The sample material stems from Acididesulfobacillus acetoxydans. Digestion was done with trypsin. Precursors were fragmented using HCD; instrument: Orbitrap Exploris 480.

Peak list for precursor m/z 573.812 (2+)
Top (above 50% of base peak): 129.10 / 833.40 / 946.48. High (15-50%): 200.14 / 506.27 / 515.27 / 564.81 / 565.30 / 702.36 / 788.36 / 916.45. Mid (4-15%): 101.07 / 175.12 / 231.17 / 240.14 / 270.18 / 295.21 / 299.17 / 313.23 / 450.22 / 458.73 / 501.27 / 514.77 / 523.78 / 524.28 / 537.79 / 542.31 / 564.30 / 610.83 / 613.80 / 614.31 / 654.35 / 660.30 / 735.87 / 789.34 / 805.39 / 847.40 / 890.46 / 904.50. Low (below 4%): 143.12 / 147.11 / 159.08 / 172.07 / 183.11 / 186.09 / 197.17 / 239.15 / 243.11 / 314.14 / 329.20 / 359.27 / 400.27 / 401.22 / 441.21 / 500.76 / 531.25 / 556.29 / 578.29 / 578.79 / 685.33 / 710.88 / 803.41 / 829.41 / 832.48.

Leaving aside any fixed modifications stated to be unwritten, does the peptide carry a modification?
No modifications to list.

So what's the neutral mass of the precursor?
Result 1145.609 Da; calc: (m/z − 1.00728) × 2.

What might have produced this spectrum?
TGSREEQKLV (prob. 90%)

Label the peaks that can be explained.
101.07 -> imm. Q | 159.08 -> b2 | 231.17 -> y2 | 359.27 -> y3 | 450.22 -> b8-NH3++ | 458.73 -> b8++ | 506.27 -> b9-H2O++ | 514.77 -> y9-NH3++ | 515.27 -> b9++ | 531.25 -> b5 | 564.81 -> precursor-H2O++ | 565.30 -> precursor-NH3++ | 660.30 -> b6 | 788.36 -> b7 | 916.45 -> b8
Looks chimeric with: AKIMQNRGEV, charge 2, m/z 573.31; its peaks: 200.14 -> b2 | 313.23 -> b3 | 702.36 -> y6 | 833.40 -> y7 | 946.48 -> y8